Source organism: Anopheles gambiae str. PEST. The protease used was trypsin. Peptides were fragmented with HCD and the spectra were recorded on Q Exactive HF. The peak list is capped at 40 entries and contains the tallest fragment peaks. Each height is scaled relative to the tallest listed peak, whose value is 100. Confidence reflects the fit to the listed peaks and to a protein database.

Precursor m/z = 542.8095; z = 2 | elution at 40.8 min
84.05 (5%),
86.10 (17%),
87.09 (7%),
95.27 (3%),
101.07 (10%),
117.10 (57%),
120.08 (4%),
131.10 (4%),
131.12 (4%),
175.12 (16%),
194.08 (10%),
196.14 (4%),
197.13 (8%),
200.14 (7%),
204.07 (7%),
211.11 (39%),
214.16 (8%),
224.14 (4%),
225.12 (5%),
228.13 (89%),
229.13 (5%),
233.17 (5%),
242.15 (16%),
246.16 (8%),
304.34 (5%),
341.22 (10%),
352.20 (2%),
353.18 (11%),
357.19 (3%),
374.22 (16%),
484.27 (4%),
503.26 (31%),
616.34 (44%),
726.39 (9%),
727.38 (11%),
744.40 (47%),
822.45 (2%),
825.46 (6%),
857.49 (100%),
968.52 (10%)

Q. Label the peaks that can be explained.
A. 84.05 is Imm-E-H2O, 86.10 is Imm-L/I, 101.07 is Imm-Q, 175.12 is y1, 200.14 is a2, 211.11 is b2-NH3, 214.16 is int QL-CO, 228.13 is b2, 242.15 is int QL, 246.16 is y2, 341.22 is b3, 357.19 is y3-NH3, 374.22 is y3, 484.27 is y8-H2O++, 503.26 is y4, 616.34 is y5, 726.39 is y6-H2O, 727.38 is y6-NH3, 744.40 is y6, 857.49 is y7, 968.52 is y8-NH3

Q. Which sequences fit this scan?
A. VQLQIEQAR
Match probability: 99%

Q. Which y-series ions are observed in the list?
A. y1, y2, y3, y4, y5, y6 and y7.

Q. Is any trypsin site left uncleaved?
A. No missed sites.